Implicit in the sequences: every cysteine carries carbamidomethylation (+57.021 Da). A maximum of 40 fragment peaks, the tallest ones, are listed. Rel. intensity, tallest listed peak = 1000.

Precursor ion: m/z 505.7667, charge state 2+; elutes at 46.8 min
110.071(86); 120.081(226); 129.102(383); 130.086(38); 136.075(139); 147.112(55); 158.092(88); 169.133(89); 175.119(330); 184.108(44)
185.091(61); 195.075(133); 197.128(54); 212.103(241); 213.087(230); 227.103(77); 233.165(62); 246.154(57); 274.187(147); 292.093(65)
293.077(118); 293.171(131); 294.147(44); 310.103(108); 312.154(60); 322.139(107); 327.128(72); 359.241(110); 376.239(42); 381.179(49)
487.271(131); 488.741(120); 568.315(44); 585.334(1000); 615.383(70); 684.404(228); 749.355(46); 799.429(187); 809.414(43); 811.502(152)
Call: NPDVPELAR
Certainty: near certain
Alternative assignments: none
Modifications: none | Molecular formula: C43H71N13O15 | Precursor error: -0.4 ppm | Explained intensity: 60% | Backbone bonds with an ion: 6 of 8 | From protein: Argininosuccinate lyase (argH, Q1LJQ2) | Taxon: Cupriavidus metallidurans
Marked peaks: 158.092 = y1-NH3; 169.133 = int(VP-CO); 175.119 = y1; 184.108 = a2; 185.091 = int(PD-CO); 195.075 = b2-NH3; 197.128 = int(VP); 212.103 = b2; 213.087 = int(PD); 227.103 = int(PE); 246.154 = y2; 293.171 = y5^2; 310.103 = b3-NH3; 312.154 = int(PDV); 327.128 = b3; 359.241 = y3; 585.334 = y5; 684.404 = y6; 799.429 = y7

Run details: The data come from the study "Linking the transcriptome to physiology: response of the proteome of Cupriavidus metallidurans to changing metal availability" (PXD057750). Origin (species): Cupriavidus metallidurans CH34. Recorded for this sample: medium: Tris-buffered mineral salt medium with sodium gluconate. Digestion of the proteins employed trypsin. Measured on Orbitrap Exploris 480 (HCD).